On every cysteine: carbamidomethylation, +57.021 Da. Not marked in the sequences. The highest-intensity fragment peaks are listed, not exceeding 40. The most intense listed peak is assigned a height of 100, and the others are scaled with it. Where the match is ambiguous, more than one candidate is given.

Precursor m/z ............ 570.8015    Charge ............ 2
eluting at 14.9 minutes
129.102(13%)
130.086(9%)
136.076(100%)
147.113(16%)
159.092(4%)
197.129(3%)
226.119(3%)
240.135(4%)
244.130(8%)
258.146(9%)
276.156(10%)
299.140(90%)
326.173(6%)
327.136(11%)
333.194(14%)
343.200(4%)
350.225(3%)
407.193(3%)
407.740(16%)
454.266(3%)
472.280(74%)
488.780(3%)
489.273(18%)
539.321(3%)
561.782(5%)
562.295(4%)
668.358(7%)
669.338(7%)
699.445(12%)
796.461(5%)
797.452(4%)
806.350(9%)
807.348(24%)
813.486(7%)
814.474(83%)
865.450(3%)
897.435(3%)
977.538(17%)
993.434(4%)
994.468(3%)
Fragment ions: 129.102 = y1-H2O+ | 130.086 = y1-NH3+ | 136.076 = immonium Y | 147.113 = y1+ | 197.129 = internal-VP | 244.130 = internal-N[Deamidated]K | 258.146 = y2-H2O+ | 276.156 = y2+ | 299.140 = a2+ | 326.173 = internal-PVE | 327.136 = b2+ | 343.200 = internal-N[Deamidated]KV | 350.225 = y6++ | 407.193 = internal-YN[Deamidated]K | 407.740 = y7++ | 454.266 = y4-H2O+ | 472.280 = y4+ | 489.273 = y8++ | 562.295 = precursor-NH3++ | 699.445 = y6+ | 796.461 = y7-H2O+ | 797.452 = y7-NH3+ | 814.474 = y7+ | 865.450 = b7+ | 977.538 = y8+
Putative IDs:
1. YYN[Deamidated]KVPVEK	0.99
Chemical formula: C54H81N11O16 | Theoretical neutral mass: 1139.5863 Da | Precursor mass error: +1.9 ppm | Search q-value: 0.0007 | Protein's organism: Homo sapiens | Measured neutral mass: 1139.588 Da

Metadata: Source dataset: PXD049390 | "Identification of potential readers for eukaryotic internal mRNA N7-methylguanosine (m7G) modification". The sample was sourced from Homo sapiens. Conditions of this sample: strain: HepG2; material: cell lysate; extract: biotinylated RNA probe streptavidin pull-down; fraction: gel band 03. The peptides result from digestion with trypsin. MS instrument: Orbitrap Fusion Lumos.